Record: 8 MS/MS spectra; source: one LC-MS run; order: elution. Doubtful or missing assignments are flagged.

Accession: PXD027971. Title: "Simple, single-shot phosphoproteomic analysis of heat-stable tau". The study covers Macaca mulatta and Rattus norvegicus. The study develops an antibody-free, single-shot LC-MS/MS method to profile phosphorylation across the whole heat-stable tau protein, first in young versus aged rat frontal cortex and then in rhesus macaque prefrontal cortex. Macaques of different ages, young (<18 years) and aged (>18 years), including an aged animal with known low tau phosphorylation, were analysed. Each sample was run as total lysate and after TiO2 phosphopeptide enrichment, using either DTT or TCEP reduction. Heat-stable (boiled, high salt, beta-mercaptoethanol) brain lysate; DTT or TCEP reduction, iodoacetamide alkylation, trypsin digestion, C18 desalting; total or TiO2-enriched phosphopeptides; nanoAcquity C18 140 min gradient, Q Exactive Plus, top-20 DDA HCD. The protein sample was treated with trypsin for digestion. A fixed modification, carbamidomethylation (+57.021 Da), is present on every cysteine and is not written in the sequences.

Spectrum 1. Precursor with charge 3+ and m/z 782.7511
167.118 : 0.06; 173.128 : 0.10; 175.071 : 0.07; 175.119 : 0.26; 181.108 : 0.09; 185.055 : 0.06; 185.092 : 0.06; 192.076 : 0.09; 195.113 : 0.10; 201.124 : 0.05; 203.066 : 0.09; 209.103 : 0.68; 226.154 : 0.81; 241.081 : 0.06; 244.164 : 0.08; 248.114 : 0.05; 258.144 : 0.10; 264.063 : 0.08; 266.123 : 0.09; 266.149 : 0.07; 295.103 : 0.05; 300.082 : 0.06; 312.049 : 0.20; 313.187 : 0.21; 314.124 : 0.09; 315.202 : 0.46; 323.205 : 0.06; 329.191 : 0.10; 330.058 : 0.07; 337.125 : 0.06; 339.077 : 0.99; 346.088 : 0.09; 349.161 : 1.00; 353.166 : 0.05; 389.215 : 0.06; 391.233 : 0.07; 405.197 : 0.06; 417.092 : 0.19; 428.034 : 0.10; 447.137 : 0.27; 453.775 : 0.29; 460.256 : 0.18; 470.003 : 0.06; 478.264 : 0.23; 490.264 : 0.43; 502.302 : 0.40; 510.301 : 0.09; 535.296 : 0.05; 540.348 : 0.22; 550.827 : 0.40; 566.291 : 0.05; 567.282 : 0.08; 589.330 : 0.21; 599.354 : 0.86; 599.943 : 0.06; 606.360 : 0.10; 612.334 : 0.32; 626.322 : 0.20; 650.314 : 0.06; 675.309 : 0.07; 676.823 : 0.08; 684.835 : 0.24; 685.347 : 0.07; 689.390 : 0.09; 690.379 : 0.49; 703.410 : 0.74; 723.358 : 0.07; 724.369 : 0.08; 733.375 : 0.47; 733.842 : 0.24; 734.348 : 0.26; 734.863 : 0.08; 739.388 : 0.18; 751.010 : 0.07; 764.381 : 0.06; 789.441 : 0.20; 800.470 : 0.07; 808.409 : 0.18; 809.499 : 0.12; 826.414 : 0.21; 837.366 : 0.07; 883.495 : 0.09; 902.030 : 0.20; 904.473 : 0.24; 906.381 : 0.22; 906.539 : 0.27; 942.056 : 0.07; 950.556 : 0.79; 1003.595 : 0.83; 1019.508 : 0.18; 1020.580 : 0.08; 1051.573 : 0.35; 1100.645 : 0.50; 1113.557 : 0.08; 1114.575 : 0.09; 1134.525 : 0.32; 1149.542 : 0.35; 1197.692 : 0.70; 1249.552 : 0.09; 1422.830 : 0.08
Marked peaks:
b4-H3PO4 349.161
y12(2+) 599.354
y10 1003.595
int. PK 226.154
y19(2+) 950.556
y14-NH3(2+) 703.410
y12 1197.692
b2 209.103
y11 1100.645
y3 315.202
int. PPPPT 490.264
y10(2+) 502.302
y11(2+) 550.827
b11 1149.542
b11-H3PO4 1051.573
y9(2+) 453.775
y9 906.539
b4 447.137
int. PPPVS 478.264
y5 540.348
b9-H2O 906.381
int. SPK 313.187
b9-H3PO4 826.414
y18(2+) 902.030
b8-H3PO4 739.388
int. PPVSPK 606.360
int. PP 195.113
b3 266.123
a2 181.108
y14 1422.830
y21-H3PO4(2+) 1020.580
int. PPPV 391.233
b8 837.366
int. PP-CO 167.118
int. PPPP 389.215
int. SP 185.092
int. PKP 323.205
b3-H2O 248.114
y2-NH3 201.124
Candidate: AHGT[+79.9663]PPPVSPKPPPPPTAPKPAK
Confidence: very strong
Error: +0.8 ppm | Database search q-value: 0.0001

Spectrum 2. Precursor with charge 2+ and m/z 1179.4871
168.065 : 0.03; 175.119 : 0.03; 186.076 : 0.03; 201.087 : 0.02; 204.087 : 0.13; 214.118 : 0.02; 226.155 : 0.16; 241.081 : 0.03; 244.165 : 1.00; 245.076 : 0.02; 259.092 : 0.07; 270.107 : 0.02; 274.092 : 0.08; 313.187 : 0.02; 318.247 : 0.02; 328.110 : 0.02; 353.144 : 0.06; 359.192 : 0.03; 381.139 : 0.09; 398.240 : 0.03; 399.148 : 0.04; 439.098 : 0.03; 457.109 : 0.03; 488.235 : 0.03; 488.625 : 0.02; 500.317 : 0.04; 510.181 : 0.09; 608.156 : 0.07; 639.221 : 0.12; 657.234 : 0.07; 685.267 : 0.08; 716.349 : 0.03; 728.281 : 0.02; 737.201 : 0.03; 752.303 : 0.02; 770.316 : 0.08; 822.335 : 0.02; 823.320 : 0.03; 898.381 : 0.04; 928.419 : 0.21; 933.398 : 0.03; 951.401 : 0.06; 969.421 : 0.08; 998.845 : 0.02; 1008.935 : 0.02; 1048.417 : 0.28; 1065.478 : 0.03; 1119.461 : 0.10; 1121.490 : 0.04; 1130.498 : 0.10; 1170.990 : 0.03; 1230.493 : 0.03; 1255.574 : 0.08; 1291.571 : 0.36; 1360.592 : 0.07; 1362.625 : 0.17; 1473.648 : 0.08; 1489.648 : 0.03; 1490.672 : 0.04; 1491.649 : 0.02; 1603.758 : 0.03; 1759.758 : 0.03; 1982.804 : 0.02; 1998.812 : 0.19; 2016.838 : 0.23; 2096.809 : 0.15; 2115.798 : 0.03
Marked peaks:
y2 244.165
y11 1291.571
b18-H3PO4 2016.838
y8 928.419
y12 1362.625
y2-H2O 226.155
b18-H2O 2096.809
precursor-H3PO4(2+) 1130.498
b9-H3PO4 969.421
y13-NH3 1473.648
b7-H3PO4 770.316
int. PDEVED 685.267
b2 259.092
b6-H3PO4 657.234
b5-H2O 608.156
b17-H3PO4(2+) 951.401
b4-H3PO4 399.148
y13 1490.672
b8-H3PO4 898.381
b2-H2O 241.081
y9 1065.478
y14 1603.758
b6-H2O 737.201
y3 359.192
y6 716.349
y4 488.235
int. LQA 313.187
int. AE 201.087
b3-H3PO4 328.110
int. DE 245.076
Candidate: EES[+79.9663]AEELQAPEHPDEVEDPK
Confidence: very strong
Error: +0.5 ppm | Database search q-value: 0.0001

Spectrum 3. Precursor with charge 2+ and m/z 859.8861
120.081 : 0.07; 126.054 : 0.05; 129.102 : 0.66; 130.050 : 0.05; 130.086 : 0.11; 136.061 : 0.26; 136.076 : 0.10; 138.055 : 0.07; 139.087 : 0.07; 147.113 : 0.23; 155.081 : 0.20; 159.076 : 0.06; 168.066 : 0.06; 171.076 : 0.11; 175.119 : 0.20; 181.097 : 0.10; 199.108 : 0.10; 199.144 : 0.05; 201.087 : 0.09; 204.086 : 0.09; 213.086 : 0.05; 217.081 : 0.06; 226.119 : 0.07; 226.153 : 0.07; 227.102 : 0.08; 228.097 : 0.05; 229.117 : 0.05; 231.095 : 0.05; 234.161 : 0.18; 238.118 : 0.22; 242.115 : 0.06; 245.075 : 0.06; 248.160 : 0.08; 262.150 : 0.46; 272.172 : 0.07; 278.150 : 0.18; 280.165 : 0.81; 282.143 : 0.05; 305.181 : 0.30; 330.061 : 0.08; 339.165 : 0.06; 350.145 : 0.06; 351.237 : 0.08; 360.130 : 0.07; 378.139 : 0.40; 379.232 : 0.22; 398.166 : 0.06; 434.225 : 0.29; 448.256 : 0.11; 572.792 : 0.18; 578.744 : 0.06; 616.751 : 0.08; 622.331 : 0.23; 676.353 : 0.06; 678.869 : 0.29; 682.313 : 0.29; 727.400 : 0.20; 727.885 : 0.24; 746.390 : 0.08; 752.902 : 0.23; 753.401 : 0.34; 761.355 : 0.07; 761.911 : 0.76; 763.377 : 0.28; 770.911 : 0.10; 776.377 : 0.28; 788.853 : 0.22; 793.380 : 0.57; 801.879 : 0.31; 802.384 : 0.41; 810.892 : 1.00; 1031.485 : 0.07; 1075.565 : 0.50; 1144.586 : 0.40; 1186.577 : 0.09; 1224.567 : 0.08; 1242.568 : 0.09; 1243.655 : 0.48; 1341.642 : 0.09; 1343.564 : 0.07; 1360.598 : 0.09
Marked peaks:
precursor-H3PO4(2+) 810.892
b3-H3PO4 280.165
y1-H2O 129.102
y10 1075.565
y12-H3PO4 1243.655
b3 378.139
y11-H3PO4 1144.586
y3 305.181
y13-H3PO4(2+) 678.869
y4 434.225
y14(2+) 776.377
y7 763.377
y12-H3PO4(2+) 622.331
y1 147.113
b4-H3PO4 379.232
y14-H3PO4(2+) 727.400
y11-H3PO4(2+) 572.792
y1-NH3 130.086
y12 1341.642
y11 1242.568
y11-H2O 1224.567
y2 248.160
b3-H2O 360.130
a3 350.145
y6 676.353
int. GT 159.076
Candidate: S[+79.9663]PLVS[+79.9663]PSKSLEEGTK
Confidence: very strong
Error: -0.0 ppm | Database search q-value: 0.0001

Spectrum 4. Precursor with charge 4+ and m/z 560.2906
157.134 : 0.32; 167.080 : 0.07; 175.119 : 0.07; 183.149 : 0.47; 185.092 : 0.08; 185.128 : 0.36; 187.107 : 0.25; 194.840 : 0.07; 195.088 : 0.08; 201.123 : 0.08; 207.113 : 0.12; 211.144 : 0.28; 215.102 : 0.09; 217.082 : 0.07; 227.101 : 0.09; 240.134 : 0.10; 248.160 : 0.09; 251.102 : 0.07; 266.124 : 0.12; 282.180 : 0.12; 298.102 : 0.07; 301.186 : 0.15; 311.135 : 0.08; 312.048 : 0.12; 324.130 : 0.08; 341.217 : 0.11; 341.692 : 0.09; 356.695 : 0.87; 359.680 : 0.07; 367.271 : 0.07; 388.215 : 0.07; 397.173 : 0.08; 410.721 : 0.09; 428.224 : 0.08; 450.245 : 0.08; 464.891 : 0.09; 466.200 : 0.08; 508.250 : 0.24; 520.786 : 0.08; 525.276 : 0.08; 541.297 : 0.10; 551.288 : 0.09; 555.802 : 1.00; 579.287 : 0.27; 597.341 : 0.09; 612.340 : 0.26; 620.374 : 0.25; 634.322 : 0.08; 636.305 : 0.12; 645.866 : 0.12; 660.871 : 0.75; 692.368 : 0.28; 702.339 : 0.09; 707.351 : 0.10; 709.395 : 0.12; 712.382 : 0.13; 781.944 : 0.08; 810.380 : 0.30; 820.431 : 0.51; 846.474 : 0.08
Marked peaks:
y10-H3PO4(2+) 555.802
y6-H3PO4(2+) 356.695
y12-H3PO4(2+) 660.871
b8 820.431
int. PL-CO 183.149
b2 185.128
a2 157.134
b7 692.368
int. PL 211.144
b6 579.287
y11-H3PO4(2+) 612.340
int. VD-CO 187.107
int. HELQ 508.250
y6-H3PO4 712.382
int. AGH 266.124
int. PLA 282.180
int. VD 215.102
b8(2+) 410.721
y6-NH3(2+) 397.173
y4-H3PO4 428.224
b5 450.245
int. PS 185.092
int. GHE 324.130
int. GH 195.088
int. PS-H2O 167.080
y1 175.119
Candidate: LAAGHELQPLAIVDQRPSS[+79.9663]R
Confidence: weak
Runners-up: LAAGHELQPLAIVDQRPS[+79.9663]SR (weak)
Same sequence; the site is what is uncertain.

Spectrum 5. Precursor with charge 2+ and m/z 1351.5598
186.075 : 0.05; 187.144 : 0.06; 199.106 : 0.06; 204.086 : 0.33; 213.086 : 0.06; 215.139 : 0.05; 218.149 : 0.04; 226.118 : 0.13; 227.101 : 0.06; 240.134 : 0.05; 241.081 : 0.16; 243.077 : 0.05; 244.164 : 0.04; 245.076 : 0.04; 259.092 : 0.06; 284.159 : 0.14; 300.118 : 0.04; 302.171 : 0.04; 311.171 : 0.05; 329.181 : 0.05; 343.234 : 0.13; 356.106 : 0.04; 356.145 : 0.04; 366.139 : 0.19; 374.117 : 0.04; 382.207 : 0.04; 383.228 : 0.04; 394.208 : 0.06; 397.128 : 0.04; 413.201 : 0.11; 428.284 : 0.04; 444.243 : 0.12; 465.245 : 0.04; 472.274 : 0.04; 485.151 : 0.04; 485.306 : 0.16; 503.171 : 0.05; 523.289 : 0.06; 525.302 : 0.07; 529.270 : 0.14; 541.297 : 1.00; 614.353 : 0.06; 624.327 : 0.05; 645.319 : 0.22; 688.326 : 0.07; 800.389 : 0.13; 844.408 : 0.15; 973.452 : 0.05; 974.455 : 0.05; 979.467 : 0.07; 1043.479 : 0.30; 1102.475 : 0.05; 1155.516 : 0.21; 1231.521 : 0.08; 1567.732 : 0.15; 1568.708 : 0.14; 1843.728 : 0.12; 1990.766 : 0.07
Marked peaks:
y5 541.297
y9 1043.479
b3-H2O 284.159
y16-H3PO4 1843.728
y4 444.243
y9-CH4SO 979.467
b6-H2O 525.302
y6 688.326
y17-H3PO4 1990.766
a2 187.144
b7 614.353
y5-H2O 523.289
y3-H2O 329.181
b2 215.139
b4-H2O 383.228
b3 302.171
int. EPE 356.145
y2 218.149
int. EDE 374.117
b5 472.274
int. EDE-H2O 356.106
Candidate: TLSVAAAFNEDEDS[+79.9663]EPEEM[+15.9949]PPEAK
Confidence: strong
Error: +2.2 ppm | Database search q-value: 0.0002

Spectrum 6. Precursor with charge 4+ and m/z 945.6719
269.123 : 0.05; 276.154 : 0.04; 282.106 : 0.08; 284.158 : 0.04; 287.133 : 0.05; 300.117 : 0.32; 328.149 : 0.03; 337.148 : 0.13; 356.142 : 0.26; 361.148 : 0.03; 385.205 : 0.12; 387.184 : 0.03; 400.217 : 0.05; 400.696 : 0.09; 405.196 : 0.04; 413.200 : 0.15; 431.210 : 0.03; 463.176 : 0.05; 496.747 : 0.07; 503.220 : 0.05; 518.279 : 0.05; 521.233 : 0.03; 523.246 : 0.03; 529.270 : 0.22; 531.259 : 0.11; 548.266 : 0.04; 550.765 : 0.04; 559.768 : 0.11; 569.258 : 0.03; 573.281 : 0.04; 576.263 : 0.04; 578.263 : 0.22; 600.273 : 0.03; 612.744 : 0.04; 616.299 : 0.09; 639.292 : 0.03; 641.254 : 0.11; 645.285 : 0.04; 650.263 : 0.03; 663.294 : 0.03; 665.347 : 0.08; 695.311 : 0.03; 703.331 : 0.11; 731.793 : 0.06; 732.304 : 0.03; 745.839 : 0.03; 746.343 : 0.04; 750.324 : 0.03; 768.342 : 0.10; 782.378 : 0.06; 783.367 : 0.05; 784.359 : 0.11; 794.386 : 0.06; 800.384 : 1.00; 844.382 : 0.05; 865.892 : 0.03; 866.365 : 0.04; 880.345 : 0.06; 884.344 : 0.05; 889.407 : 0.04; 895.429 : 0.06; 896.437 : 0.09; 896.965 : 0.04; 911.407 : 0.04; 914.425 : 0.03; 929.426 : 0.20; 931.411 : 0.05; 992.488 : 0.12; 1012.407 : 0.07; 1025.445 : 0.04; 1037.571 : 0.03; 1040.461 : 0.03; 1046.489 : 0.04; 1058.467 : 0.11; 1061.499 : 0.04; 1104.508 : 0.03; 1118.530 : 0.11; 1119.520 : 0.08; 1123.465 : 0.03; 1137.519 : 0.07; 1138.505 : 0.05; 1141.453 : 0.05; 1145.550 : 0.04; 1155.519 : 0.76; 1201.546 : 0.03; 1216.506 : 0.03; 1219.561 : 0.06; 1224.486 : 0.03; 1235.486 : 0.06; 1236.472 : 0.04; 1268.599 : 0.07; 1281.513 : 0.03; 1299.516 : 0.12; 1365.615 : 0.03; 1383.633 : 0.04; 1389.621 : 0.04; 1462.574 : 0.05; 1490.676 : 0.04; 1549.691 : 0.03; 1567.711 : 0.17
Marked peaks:
y7 800.384
y10 1155.519
int. PSD 300.117
int. PEE 356.142
y10(2+) 578.263
y4 529.270
y8 929.426
y14 1567.711
int. PSDL 413.200
b3-H2O 337.148
b12 1299.516
y14(2+) 784.359
y9 1058.467
y6 703.331
y7(2+) 400.696
y5 616.299
int. PSD-H2O 282.106
y11 1268.599
b9 1012.407
y7-H2O 782.378
b13 1462.574
b8 884.344
int. YPSD 463.176
b10 1141.453
int. LAQS 400.217
y2-NH3 287.133
y12 1383.633
y8-H2O 911.407
y15(2+) 865.892
y10-H2O(2+) 569.258
y12-H2O 1365.615
int. PPAQE 523.246
b9-H3PO4 914.425
b5-H3PO4 521.233
y14-H2O 1549.691
b12-H3PO4 1201.546
b12-H2O 1281.513
b11-H2O 1224.486
y9-H2O 1040.461
int. PSDLPE 639.292
Candidate: EPQPS[+79.9663]PPAQETGYSTLAQSYPSDLPEEPSSPQER
Confidence: very strong
Error: +1.6 ppm | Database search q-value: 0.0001

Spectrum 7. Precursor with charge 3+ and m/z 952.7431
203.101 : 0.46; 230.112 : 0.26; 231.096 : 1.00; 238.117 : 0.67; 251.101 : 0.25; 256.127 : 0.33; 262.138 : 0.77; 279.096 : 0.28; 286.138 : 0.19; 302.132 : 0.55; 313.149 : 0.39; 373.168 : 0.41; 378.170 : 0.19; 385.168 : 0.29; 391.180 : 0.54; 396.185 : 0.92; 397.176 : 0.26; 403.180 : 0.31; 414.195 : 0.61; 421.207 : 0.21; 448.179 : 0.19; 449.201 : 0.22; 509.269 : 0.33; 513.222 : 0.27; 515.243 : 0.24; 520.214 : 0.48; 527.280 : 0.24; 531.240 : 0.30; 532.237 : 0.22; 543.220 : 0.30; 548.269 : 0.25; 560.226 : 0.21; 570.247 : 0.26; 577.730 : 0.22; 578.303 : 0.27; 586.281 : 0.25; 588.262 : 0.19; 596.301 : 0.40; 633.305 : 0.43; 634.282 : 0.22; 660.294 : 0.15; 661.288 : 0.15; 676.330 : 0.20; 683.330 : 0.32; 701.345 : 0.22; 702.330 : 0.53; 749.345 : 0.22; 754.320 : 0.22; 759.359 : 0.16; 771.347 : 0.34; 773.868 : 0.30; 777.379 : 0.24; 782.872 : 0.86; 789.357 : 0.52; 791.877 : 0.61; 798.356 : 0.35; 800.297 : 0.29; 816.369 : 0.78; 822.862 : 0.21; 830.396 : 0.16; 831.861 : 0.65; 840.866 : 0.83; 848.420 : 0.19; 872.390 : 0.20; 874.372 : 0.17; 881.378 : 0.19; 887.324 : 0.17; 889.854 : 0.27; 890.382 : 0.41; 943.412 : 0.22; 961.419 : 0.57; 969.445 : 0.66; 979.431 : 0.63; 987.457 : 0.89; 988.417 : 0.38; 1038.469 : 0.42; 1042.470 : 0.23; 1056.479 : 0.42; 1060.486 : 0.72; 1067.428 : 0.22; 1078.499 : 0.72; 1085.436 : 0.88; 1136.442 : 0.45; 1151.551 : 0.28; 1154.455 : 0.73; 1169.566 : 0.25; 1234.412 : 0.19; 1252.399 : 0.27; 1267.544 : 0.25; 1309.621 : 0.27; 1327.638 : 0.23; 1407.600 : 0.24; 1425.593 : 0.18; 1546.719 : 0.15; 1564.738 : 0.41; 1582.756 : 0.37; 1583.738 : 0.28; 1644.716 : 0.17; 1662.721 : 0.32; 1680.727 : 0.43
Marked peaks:
b2 231.096
y9-H3PO4 987.457
y9 1085.436
y16-H3PO4(2+) 840.866
b8 816.369
y2 262.138
y10-H3PO4 1154.455
b10 1078.499
b10-H2O 1060.486
int. PSA-H2O 238.117
b9 979.431
int. QGLD 414.195
b9-H2O 961.419
b3 302.132
y3 391.180
y6-H3PO4 702.330
y7-H3PO4 789.357
a2 203.101
y16-H3PO4 1680.727
y5 633.305
y3-H2O 373.168
int. PSAG 313.149
b8-H2O 798.356
int. PSA 256.127
b7-H2O 683.330
b4 403.180
y9(2+) 543.220
b5 531.240
y6 800.297
b4-H2O 385.168
int. DY 279.096
y16(2+) 889.854
b5-H2O 513.222
int. TQ 230.112
b6-H2O 570.247
int. DY-CO 251.101
y11-H3PO4 1267.544
int. PSAGTI 527.280
b7 701.345
y10-H3PO4(2+) 577.730
int. GLDY 449.201
y9-H2O 1067.428
y10-H2O 1234.412
b6 588.262
int. GLD 286.138
Candidate: TEATQGLDYVPSAGTIS[+79.9663]PTSS[+79.9663]LEEDK
Confidence: strong
Runners-up: TEATQGLDYVPSAGTIS[+79.9663]PTS[+79.9663]SLEEDK (very weak)
Same sequence; the site is what is uncertain.
Error: +1.3 ppm

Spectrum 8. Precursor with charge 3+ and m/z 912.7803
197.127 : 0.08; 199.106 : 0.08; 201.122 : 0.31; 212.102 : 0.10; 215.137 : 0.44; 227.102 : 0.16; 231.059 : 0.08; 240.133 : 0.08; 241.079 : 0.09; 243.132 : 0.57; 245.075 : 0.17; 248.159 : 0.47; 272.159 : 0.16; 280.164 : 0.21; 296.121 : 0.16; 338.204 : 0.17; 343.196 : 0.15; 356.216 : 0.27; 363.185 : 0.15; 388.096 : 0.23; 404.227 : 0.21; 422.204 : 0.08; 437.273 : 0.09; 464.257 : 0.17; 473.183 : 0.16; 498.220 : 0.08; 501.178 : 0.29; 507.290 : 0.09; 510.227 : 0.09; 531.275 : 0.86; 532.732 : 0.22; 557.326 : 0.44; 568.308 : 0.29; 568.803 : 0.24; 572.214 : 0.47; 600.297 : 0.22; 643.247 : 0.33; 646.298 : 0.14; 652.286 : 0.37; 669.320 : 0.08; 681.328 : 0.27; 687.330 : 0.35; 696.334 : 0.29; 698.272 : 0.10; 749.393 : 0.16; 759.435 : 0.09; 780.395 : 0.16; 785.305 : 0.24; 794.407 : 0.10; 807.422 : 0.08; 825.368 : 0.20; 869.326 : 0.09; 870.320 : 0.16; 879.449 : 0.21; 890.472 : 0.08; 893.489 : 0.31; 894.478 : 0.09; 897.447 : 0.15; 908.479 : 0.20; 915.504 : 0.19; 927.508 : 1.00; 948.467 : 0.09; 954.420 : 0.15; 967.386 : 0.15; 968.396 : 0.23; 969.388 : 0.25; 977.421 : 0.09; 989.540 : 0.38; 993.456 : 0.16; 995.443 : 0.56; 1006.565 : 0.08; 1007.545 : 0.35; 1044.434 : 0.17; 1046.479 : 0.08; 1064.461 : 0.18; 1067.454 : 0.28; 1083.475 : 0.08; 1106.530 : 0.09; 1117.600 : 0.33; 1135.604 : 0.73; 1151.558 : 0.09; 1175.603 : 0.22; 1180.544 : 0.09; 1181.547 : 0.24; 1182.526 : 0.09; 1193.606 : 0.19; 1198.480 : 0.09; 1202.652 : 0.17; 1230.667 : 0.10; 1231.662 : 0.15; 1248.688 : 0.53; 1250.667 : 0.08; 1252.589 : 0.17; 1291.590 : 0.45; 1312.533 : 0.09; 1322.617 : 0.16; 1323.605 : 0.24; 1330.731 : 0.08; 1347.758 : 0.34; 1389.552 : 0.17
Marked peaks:
y5 531.275
b10 1135.604
b2 243.132
y9 995.443
b11 1248.688
y2 248.159
y13-H3PO4 1291.590
a2 215.137
b9-H2O 989.540
b9 1007.545
y7-H3PO4 687.330
b12 1347.758
b10-H2O 1117.600
int. TV 201.122
b10(2+) 568.308
b3 356.216
y7 785.305
y10-H3PO4(2+) 532.732
y6-H3PO4 600.297
b8 908.479
y10-H3PO4 1064.461
y13 1389.552
b3-H2O 338.204
y3 363.185
b11-NH3 1231.662
y13-H3PO4(2+) 646.298
b11-H2O 1230.667
y6 698.272
b4-H2O 437.273
y9-H2O 977.421
b12-NH3 1330.731
b8-H2O 890.472
y9(2+) 498.220
Candidate: ELLVSQHTVQLVGGLS[+79.9663]PLSS[+79.9663]PADTK
Confidence: very strong
Error: +0.2 ppm | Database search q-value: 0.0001